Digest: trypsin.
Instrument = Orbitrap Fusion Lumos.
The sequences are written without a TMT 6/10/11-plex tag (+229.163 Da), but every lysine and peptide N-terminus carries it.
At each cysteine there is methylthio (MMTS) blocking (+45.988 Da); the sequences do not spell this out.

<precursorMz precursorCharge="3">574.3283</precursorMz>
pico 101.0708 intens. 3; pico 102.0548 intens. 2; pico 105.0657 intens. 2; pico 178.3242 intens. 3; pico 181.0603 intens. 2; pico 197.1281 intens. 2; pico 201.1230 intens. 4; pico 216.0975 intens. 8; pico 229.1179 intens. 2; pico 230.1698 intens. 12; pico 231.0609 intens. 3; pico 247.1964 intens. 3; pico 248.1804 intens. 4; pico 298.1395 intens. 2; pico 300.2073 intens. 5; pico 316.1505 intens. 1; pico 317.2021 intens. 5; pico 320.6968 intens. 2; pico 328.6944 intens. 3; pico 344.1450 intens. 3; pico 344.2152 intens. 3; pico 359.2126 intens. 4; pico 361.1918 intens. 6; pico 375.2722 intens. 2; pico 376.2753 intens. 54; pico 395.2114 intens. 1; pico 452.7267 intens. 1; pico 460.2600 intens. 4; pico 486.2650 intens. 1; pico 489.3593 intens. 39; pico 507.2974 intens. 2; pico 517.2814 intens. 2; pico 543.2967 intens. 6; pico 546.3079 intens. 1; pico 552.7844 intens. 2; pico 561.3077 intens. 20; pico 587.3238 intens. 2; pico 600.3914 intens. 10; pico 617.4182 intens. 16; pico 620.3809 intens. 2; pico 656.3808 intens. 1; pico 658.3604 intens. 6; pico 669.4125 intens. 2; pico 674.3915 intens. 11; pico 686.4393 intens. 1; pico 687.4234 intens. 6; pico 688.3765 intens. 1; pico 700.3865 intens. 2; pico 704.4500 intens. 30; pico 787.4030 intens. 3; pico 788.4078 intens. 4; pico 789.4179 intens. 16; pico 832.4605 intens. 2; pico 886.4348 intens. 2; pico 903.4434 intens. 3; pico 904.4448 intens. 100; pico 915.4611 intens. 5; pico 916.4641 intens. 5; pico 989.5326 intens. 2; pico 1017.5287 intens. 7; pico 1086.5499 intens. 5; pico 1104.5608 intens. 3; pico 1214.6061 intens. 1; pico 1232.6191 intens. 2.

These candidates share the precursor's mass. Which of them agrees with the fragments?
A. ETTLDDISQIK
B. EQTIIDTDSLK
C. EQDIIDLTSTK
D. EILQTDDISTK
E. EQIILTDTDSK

Choose A, ETTLDDISQIK. Matched fragment ions of the b and y series: 13 for A, 4 for B, 2 for C, 2 for D and 3 for E.

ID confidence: 99%
Labelled peaks: 376.2753: y1; 489.3593: y2; 617.4182: y3; 704.4500: y4; 359.2126: b1; 460.2600: b2; 561.3077: b3; 674.3915: b4; 789.4179: b5; 904.4448: b6; 1017.5287: b7; 1104.5608: b8; 1232.6191: b9; 600.3914: y3-NH3; 686.4393: y4-H2O; 687.4234: y4-NH3; 344.2152: y4-NH3²⁺; 543.2967: b3-H2O; 656.3808: b4-H2O; 886.4348: b6-H2O; 1086.5499: b8-H2O; 1214.6061: b9-H2O; 989.5326: a7; 201.1230: int(IS); 216.0975: int(SQ); 229.1179: int(LD); 231.0609: int(DD); 298.1395: int(DIS-H2O); 316.1505: int(DIS); 344.1450: int(LDD); 101.0708: imm. Q; 102.0548: imm. E; 230.1698: tag ion